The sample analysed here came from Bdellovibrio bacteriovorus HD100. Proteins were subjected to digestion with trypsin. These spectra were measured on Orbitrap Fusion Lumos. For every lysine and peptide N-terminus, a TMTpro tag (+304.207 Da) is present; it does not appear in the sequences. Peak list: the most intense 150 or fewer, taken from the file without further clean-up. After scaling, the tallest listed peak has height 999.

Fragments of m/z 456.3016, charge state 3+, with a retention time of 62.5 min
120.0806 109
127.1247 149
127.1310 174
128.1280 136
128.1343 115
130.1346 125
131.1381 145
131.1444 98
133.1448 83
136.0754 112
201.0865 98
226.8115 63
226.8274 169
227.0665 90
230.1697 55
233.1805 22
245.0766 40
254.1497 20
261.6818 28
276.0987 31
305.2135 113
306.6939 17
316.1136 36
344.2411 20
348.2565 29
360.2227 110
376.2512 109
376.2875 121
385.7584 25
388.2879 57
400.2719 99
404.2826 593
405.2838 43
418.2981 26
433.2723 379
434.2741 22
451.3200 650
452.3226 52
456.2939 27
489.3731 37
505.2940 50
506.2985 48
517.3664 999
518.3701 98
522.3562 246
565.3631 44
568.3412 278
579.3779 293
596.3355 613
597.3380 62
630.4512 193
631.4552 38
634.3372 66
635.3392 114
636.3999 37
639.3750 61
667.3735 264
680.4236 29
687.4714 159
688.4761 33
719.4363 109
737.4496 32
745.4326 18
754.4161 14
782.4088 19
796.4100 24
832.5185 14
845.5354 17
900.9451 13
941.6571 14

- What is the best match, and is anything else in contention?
  VLIGTGAK
How sure: confident
Also possible: nothing close

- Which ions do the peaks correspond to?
  reporter (127.1247), reporter (127.1310), reporter (128.1280), reporter (128.1343), reporter (130.1346), reporter (131.1381), reporter (131.1444), reporter (133.1448), y2^2+ (261.6818), whole tag (305.2135), y5-H2O^2+ (360.2227), a1 (376.2875), b1 (404.2826), b1 M+1 (405.2838), y1 (451.3200), y1 M+1 (452.3226), a2 (489.3731), b2 (517.3664), b2 M+1 (518.3701), y2 (522.3562), y3 (579.3779), b3 (630.4512), b3 M+1 (631.4552), y4 (680.4236), b4 (687.4714), b4 M+1 (688.4761), y5-H2O (719.4363), y5 (737.4496), y6-H2O (832.5185), b6 (845.5354)

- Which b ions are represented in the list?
  b1, b2, b3, b4 and b6.

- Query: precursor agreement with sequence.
  Expected m/z 456.3020; deviation -0.8 ppm.

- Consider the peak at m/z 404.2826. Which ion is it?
  m/z 404.2826 corresponds to b1, i.e. the first residue (V), charge 1+.